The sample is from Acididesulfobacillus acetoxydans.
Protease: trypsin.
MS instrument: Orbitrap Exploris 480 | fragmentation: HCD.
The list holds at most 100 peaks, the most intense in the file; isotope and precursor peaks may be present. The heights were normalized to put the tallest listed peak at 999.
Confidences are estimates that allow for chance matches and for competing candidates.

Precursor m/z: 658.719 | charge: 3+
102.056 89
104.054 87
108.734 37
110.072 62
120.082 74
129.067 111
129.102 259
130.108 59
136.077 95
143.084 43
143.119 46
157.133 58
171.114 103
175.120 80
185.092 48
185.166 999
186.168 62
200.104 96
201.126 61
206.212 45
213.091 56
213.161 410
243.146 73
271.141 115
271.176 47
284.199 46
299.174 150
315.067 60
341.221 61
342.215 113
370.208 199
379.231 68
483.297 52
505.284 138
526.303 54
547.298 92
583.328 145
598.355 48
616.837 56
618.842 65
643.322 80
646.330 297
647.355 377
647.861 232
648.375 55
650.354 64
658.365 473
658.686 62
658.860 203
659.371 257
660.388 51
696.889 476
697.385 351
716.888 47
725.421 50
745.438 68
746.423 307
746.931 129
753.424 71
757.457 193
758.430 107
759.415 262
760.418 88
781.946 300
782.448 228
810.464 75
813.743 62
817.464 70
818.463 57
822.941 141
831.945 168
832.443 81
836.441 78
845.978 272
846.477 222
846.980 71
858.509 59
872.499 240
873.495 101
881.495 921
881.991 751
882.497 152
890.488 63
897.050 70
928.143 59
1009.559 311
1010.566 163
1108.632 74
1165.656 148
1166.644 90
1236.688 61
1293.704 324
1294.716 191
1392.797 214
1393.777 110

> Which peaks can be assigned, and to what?
175.120  y1 +R
646.330  y7
759.415  y8 +I
872.499  y9 +L
1009.559  y10 +H
505.284  y10^2
1108.632  y11 +V
1165.656  y12 +G
583.328  y12^2
1236.688  y13 +A
618.842  y13^2
1293.704  y14 +G
647.355  y14^2
1392.797  y15 +V
696.889  y15^2
746.423  y16^2 +V
781.946  y17^2 +A
817.464  y18^2 +A
845.978  y19^2 +G
881.495  y20^2 +A
213.161  b2 +VI
284.199  b3 +A
341.221  b4 +G
483.297  b6 +AA
185.166  a2
129.067  internal-AG
143.084  internal-AA
143.119  internal-AV-28
171.114  internal-AV
200.104  internal-AGA
271.141  internal-AGAA
299.174  internal-GAAV
110.072  imm. H
186.168  a2 M+1
647.861  y14^2 M+1
697.385  y15^2 M+1
746.931  y16^2 M+1
760.418  y8 M+1
782.448  y17^2 M+1
846.477  y19^2 M+1
846.980  y19^2 M+2
873.495  y9 M+1
881.991  y20^2 M+1
882.497  y20^2 M+2
1010.566  y10 M+1
1294.716  y14 M+1

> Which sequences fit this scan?
1. VIAGAAVVGAGVHLIGNAATGR (prob. 0.99)